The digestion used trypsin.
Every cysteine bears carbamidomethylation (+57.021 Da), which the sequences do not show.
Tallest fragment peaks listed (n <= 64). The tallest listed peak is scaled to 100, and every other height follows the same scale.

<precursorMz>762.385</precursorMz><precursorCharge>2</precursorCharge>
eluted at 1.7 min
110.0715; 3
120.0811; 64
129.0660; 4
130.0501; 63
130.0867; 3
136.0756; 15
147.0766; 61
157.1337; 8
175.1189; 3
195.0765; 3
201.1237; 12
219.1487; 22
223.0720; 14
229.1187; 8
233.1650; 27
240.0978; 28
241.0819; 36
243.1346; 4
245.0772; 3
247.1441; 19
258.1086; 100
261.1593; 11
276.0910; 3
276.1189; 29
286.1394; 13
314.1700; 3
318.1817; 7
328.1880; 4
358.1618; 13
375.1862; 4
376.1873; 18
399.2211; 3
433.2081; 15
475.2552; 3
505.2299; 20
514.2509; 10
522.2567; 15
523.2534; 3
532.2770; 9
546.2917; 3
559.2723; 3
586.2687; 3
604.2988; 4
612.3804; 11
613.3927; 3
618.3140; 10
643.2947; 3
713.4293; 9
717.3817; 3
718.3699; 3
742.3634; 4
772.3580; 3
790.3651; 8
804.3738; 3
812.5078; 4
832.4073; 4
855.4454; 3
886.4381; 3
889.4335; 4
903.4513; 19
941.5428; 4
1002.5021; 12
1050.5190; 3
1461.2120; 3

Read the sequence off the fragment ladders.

The neutral mass is 1522.755 Da for the 2+ precursor at m/z 762.385.

Stepping through the y ions from the C-terminus, beginning from water plus a proton (19.018):
y1 147.0766: +128.0588 = Q
y2 276.1189: +129.0423 = E
y3 375.1862: +99.0673 = V
y4 522.2567: +147.0705 = F
From the last y ion to the whole peptide (MH+): 1001.51 = an unread stretch

Here is the b series, read from the N-terminus and starting from a proton (1.007):
b2 261.1593: +260.1520 = possibly F + L/I (order not shown)
b4 505.2299: +244.0706 = possibly D + E, or M(+15.99) + P (order not shown)
b5 618.3140: +113.0841 = L/I
b6 717.3817: +99.0677 = V
b7 832.4073: +115.0256 = D
b8 903.4513: +71.0440 = A

Given the precursor mass, the b ion at 903.4513 and the y ion at 522.2567 break bonds that are 99.06 apart: V

These steps get as far as [260.1520][244.0706]LVDAVFVEQ, leaving the gaps open. L stands for leucine or isoleucine, which have the same mass.

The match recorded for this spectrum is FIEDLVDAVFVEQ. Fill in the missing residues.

- FI: calculated 260.152, observed 260.1520
- ED: calculated 244.070, observed 244.0706
Whole peptide: calculated 1522.756 Da, measured 1522.755.

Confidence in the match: confident, 98%
Peak assignments:
- 147.0766: y1 +Q
- 276.1189: y2 +E
- 375.1862: y3 +V
- 522.2567: y4 +F
- 261.1593: b2 +FI
- 505.2299: b4 +ED
- 618.3140: b5 +L
- 717.3817: b6 +V
- 832.4073: b7 +D
- 903.4513: b8 +A
- 129.0660: y1-H2O
- 130.0501: y1-NH3
- 258.1086: y2-H2O
- 358.1618: y3-NH3
- 604.2988: y5-NH3
- 790.3651: y7-NH3
- 889.4335: y8-NH3
- 233.1650: a2
- 201.1237: int DL-CO
- 219.1487: int VF-CO
- 229.1187: int DL
- 243.1346: int IE
- 245.0772: int ED
- 247.1441: int VF
- 286.1394: int VDA
- 318.1817: int AVF
- 328.1880: int DLV
- 376.1873: int FVE
- 399.2211: int LVDA
- 433.2081: int DAVF
- 475.2552: int VFVE
- 120.0811: imm(F)